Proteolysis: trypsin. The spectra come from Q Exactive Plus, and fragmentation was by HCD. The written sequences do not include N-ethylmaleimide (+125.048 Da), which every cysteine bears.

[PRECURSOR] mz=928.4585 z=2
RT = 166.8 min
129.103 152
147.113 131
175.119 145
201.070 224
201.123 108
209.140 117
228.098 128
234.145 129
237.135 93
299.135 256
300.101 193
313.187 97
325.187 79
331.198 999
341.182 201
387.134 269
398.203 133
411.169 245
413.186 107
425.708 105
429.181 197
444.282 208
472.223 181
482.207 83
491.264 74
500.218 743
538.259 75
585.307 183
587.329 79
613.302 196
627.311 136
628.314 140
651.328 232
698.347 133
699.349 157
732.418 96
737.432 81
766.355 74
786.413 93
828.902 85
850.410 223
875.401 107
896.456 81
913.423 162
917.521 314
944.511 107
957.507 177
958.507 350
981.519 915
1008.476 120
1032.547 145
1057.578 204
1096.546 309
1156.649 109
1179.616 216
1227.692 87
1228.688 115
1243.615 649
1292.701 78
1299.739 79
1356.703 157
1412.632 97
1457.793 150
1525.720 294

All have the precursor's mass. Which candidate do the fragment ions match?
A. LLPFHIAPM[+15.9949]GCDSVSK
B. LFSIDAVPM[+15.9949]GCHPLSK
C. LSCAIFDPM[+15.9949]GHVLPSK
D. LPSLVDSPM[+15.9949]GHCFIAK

Choose C, LSCAIFDPM[+15.9949]GHVLPSK. Matched fragment ions of the b and y series: 2 for A, 4 for B, 17 for C and 1 for D.

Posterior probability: 99%
What each peak is: 129.103 = y1-H2O+; 147.113 = y1+; 201.123 = b2+; 209.140 = internal-HV-CO; 234.145 = y2+; 237.135 = internal-HV; 300.101 = internal-CA; 313.187 = y3-H2O+; 331.198 = y3+; 387.134 = internal-SCA; 411.169 = b3-H2O+; 413.186 = internal-CAI; 429.181 = b3+; 444.282 = y4+; 472.223 = a4+; 482.207 = b4-H2O+; 491.264 = y9++; 500.218 = b4+; 585.307 = a5+; 613.302 = b5+; 651.328 = internal-PM[+15.9949]GHVL; 737.432 = y7+; 875.401 = b7+; 896.456 = parent-CH4SO++; 917.521 = y9-CH4SO+; 981.519 = y9+; 1032.547 = y10-CH4SO+; 1096.546 = y10+; 1179.616 = y11-CH4SO+; 1243.615 = y11+; 1292.701 = y12-CH4SO+; 1356.703 = y12+; 1412.632 = b12+; 1525.720 = b13+